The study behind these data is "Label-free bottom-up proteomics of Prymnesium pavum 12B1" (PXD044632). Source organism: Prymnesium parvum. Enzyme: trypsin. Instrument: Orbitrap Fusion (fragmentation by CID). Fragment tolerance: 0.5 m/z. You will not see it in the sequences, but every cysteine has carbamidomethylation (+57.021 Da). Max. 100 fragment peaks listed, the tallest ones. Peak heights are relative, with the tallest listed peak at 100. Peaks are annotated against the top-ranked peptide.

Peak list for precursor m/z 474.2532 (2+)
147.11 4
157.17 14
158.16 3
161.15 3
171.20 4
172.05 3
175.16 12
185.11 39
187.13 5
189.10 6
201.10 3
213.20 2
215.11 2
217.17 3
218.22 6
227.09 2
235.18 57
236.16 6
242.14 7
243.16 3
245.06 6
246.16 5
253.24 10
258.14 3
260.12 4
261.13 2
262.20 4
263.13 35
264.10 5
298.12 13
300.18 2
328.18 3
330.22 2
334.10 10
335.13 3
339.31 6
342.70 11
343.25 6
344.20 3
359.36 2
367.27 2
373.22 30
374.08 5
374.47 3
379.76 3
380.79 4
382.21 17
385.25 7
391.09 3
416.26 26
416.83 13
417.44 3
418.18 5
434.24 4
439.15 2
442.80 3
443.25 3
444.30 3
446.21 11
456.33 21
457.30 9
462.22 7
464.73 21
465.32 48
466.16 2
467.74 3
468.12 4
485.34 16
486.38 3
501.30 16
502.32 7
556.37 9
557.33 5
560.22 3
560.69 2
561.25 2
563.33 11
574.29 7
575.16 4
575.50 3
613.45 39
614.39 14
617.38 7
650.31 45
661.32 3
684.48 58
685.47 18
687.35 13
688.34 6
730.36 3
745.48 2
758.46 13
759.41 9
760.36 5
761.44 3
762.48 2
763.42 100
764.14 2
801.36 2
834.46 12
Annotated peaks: 147.11 -> y1, 218.22 -> y2, 563.33 -> y5, 650.31 -> y6, 763.42 -> y7, 382.21 -> y7^2, 834.46 -> y8, 185.11 -> b2, 298.12 -> b3, 385.25 -> b4, 730.36 -> b7, 801.36 -> b8, 201.10 -> y2-17, 330.22 -> y3-17, 745.48 -> y7-18, 367.27 -> b4-18, 157.17 -> a2, 465.32 -> prec-18^2
Leading candidate: LALSSEEAK - 0.99
PTMs: none; Matched intensity: 32%; Bond coverage: 6 of 8; Protein's organism: Prymnesium parvum; Neutral mass: 946.492 Da